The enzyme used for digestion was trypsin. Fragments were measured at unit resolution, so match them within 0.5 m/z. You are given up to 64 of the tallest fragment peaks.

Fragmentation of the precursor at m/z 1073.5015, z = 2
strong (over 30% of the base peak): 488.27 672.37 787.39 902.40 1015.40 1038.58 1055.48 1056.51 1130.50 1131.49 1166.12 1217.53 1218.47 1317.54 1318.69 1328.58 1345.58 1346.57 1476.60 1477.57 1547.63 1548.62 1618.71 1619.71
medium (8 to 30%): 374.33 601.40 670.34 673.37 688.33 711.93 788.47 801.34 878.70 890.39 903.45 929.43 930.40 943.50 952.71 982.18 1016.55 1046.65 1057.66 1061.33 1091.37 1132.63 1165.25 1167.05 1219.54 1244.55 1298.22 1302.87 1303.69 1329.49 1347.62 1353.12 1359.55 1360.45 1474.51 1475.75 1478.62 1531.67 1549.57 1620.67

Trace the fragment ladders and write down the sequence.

The 2+ precursor ion, m/z 1073.5015, has neutral mass 2144.988 Da.

From the C-terminus, the y series, with water plus one proton (19.018) as its origin:
y(n) 374.33: +355.31 = a gap (residues unknown)
y(n) 488.27: +113.94 = N
y(n) 601.40: +113.13 = L/I
y(n) 672.37: +70.97 = A
y(n) 787.39: +115.02 = D
y(n) 902.40: +115.01 = D
y(n) 1015.40: +113.00 = L/I
y(n) 1130.50: +115.10 = D
y(n) 1217.53: +87.03 = S
y(n) 1345.58: +128.05 = K/Q
y(n) 1476.60: +131.02 = M
y(n) 1547.63: +71.03 = A
y(n) 1618.71: +71.08 = A
Remaining mass between the last y ion and MH+: 527.29 = a gap (residues unknown)

Stepping through the b ions from the N-terminus, beginning from a proton (1.007):
b(n) 670.34: +669.33 = a gap (residues unknown)
b(n) 801.34: +131.00 = M
b(n) 929.43: +128.09 = K/Q
b(n) 1131.49: +202.06 = a gap that fits A + M, or D + S, or T + T (order open)
b(n) 1244.55: +113.06 = L/I
b(n) 1359.55: +115.00 = D
b(n) 1474.51: +114.96 = D

What the steps support is [gap 527.29]AAM(K/Q)SDLDDALN[gap 355.31]; they leave the rest open. Any L could be I.

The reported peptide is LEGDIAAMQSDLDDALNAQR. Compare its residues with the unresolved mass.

LEGDI weighs 527.259, for the gap of 527.29.
AQR weighs 355.197, for the gap of 355.31.
Whole peptide: calculated 2145.001 Da, measured 2144.988.

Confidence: 90%
Peak labels: {"374.33": "y(3)", "488.27": "y(4)", "601.40": "y(5)", "670.34": "b(7)", "672.37": "y(6)", "673.37": "y(6) isotope", "787.39": "y(7)", "788.47": "y(7) isotope", "801.34": "b(8)", "902.40": "y(8)", "903.45": "y(8) isotope", "929.43": "b(9)", "930.40": "b(9) isotope", "943.50": "y(18)-H2O^2", "1015.40": "y(9)", "1016.55": "y(9) isotope", "1130.50": "y(10)", "1131.49": "b(11)", "1132.63": "b(11) isotope", "1217.53": "y(11)", "1218.47": "y(11) isotope", "1244.55": "b(12)", "1345.58": "y(12)", "1346.57": "y(12) isotope", "1359.55": "b(13)", "1360.45": "b(13) isotope", "1474.51": "b(14)", "1476.60": "y(13)", "1477.57": "y(13) isotope", "1547.63": "y(14)", "1548.62": "y(14) isotope", "1618.71": "y(15)", "1619.71": "y(15) isotope"}